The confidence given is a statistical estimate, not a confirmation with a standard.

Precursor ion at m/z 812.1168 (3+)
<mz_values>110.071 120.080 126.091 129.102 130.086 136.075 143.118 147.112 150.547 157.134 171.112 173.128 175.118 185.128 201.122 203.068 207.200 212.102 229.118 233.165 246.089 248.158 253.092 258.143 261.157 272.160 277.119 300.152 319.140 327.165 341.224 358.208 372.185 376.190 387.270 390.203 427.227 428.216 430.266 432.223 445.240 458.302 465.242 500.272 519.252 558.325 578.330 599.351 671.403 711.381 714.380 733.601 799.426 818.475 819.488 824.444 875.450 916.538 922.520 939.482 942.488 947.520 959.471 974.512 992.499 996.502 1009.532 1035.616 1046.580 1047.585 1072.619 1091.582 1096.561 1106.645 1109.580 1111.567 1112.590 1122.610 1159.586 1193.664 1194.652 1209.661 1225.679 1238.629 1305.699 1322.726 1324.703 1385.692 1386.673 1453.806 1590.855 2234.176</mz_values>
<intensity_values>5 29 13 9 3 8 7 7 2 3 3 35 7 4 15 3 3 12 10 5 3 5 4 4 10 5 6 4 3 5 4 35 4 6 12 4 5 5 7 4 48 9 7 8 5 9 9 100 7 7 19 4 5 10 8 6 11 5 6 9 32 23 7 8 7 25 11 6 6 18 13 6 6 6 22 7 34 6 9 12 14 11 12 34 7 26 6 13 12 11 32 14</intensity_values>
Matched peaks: 175.118 is y(1), 387.270 is y(3), 599.351 is y(5), 714.380 is y(6), 942.488 is y(8), 1112.590 is y(9), 1225.679 is y(10), 1453.806 is y(12), 1590.855 is y(13), 2234.176 is y(19), 201.122 is b(2), 258.143 is b(3), 372.185 is b(4), 519.252 is b(5), 1096.561 is b(10), 1209.661 is b(11), 1322.726 is b(12), 1305.699 is b(12)-NH3, 173.128 is a(2), 319.140 is int. GNF, 432.223 is int. LGNF, 465.242 is int. LVHD, 110.071 is imm. H, 120.080 is imm. F, 126.091 is imm. K(ac)-NH3, 143.118 is imm. K(ac)
Best hit: SLGNFILVHDIIK[Acetyl]EVDPDVLR (confidence 0.90)
Modifications: acetylation on K13 | Chemical formula: C111H180N28O33 | Calculated mass: 2433.3268 Da | Intensity explained: 43% | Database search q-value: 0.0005 | Organism: Staphylococcus aureus | Precursor neutral mass: 2433.329 Da

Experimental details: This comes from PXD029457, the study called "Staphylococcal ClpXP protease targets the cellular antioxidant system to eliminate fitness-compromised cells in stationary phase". Sample: Staphylococcus aureus. The protein sample was treated with trypsin for digestion. Instrument = Orbitrap Fusion Lumos.